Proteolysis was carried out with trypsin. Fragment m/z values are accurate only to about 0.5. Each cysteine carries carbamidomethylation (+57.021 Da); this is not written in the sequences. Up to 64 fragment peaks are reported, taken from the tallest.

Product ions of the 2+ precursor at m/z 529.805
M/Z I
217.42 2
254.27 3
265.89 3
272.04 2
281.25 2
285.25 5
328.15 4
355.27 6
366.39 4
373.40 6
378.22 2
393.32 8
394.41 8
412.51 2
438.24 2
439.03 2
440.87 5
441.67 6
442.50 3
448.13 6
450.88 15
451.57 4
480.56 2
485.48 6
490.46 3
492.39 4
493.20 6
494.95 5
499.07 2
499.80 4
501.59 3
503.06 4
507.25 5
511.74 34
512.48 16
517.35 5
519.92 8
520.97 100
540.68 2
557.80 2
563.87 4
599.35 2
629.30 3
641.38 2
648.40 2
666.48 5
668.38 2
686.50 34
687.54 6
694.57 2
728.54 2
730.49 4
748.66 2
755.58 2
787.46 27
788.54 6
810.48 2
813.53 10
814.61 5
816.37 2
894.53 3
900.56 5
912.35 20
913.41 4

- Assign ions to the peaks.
  b3-H2O = 254.27, b4-H2O = 355.27, b4 = 373.40, y3 = 393.32, y8(2+) = 450.88, y4-H2O = 512.48, precursor-H2O(2+) = 520.97, b7-H2O = 648.40, b7 = 666.48, y6 = 686.50, y6 M+1 = 687.54, y7 = 787.46, y7 M+1 = 788.54, b8 = 813.53, b8 M+1 = 814.61, b9-H2O = 894.53, y8 = 900.56

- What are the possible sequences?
  #1 GTLTGVHFVK - very high

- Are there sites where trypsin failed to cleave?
  Zero.